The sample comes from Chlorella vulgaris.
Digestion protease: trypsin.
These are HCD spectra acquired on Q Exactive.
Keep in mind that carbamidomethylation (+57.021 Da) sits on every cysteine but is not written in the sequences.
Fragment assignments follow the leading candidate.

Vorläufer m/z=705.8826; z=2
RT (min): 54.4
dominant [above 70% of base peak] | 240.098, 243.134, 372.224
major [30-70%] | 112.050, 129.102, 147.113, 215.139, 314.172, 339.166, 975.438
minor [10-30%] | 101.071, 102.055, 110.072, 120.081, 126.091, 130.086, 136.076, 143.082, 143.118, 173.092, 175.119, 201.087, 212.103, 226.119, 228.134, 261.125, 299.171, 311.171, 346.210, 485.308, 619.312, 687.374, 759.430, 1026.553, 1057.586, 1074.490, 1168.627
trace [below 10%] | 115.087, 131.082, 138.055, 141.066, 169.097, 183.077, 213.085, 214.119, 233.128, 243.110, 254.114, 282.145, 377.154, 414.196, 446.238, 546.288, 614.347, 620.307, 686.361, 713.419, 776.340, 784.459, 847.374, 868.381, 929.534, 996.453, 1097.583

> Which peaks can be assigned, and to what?
y1 +K: 147.113
y3 +PQ: 372.224
y4 +L: 485.308
y5 +E: 614.347
y6 +V: 713.419
y7 +A: 784.459
y10 +GGQ: 1026.553
y11 +A: 1097.583
y12 +A: 1168.627
b2 +IE: 243.134
b3 +A: 314.172
y1-18: 129.102
y1-17: 130.086
a2: 215.139
int. GGQ: 243.110
int. QAV: 299.171
immonium Q: 101.071
immonium E: 102.055

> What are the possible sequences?
IEAAGGQAVELPQK - confident

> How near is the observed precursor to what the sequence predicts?
That is an error of -0.6 ppm, since the calculated m/z is 705.8830.